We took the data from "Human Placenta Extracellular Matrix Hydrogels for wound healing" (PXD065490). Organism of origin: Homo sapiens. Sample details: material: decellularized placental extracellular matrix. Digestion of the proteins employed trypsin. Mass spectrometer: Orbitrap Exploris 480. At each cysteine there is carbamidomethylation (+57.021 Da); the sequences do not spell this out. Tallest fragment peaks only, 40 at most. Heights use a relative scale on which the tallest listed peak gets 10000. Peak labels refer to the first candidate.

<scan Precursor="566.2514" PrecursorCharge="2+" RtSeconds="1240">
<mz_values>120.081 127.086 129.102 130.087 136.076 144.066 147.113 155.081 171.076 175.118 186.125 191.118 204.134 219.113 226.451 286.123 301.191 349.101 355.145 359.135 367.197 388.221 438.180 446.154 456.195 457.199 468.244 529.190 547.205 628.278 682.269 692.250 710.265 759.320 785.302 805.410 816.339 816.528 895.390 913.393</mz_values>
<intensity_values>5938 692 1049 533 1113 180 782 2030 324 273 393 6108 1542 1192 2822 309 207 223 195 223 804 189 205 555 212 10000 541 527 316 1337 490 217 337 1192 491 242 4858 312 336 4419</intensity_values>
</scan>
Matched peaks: 147.113 is y(1) +K, 204.134 is y(2) +G, 367.197 is y(3) +Y, 468.244 is y(4) +T, 628.278 is y(5) +C, 759.320 is y(6) +M, 816.339 is y(7) +G, 913.393 is y(8) +P, 457.199 is y(8)(2+), 219.113 is b(2) +AF, 129.102 is y(1)-H2O, 130.087 is y(1)-NH3, 186.125 is y(2)-H2O, 191.118 is a(2), 127.086 is int. PG-CO, 155.081 is int. PG, 286.123 is int. PGM, 349.101 is int. GMC, 446.154 is int. PGMC, 547.205 is int. PGMCT, 710.265 is int. PGMCTY, 120.081 is imm F, 136.076 is imm Y
Top candidate: AFPGMCTYGK
Probability correct: 0.99
Lower-ranked matches: none
Modified residues: only the fixed ones; Chemical formula: C50H74N12O14S2; Calculated monoisotopic mass: 1130.4889 Da; Precursor mass error: -0.6 ppm; Share of listed intensity explained: 86%; Bonds covered: 8 of 9; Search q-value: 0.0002; Protein: Fibrillin-2 (FBN2, P35556); Position in protein: 1079-1088; Organism: Homo sapiens